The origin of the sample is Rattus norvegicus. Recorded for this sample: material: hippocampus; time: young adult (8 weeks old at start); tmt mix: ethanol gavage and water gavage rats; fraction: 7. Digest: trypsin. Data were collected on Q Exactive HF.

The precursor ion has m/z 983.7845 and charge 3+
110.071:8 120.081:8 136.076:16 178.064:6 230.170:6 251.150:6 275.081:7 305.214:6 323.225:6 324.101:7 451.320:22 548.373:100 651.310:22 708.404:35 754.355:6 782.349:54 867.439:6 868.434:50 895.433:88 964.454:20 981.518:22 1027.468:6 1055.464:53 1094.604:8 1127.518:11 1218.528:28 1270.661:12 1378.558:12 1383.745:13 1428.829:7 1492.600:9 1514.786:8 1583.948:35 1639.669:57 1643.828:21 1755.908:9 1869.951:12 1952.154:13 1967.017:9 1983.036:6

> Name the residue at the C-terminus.
That is lysine (K).

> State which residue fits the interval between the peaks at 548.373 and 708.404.
Subtraction gives 160.031, which matches the residue mass of cysteine (C) with carbamidomethylation (160.031).

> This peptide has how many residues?
Length: 18 residues.

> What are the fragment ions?
y(1) = 451.320; y(2) = 548.373; y(3) = 708.404; y(4) = 868.434; y(5) = 981.518; y(6) = 1094.604; b(3) = 651.310; b(4) = 782.349; b(5) = 895.433; b(6) = 1055.464; b(7) = 1218.528; b(8) = 1378.558; b(9) = 1492.600; b(10) = 1639.669; a(4) = 754.355; a(5) = 867.439; a(6) = 1027.468; int C[Carbamidomethyl]N = 275.081; int C[Carbamidomethyl]Y = 324.101; imm(F) = 120.081; imm(Y) = 136.076; whole tag = 305.214

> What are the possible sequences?
[TMTpro]-GC[Carbamidomethyl]EMIC[Carbamidomethyl]YC[Carbamidomethyl]NFSELLC[Carbamidomethyl]C[Carbamidomethyl]PK[TMTpro]
Estimated probability: 0.99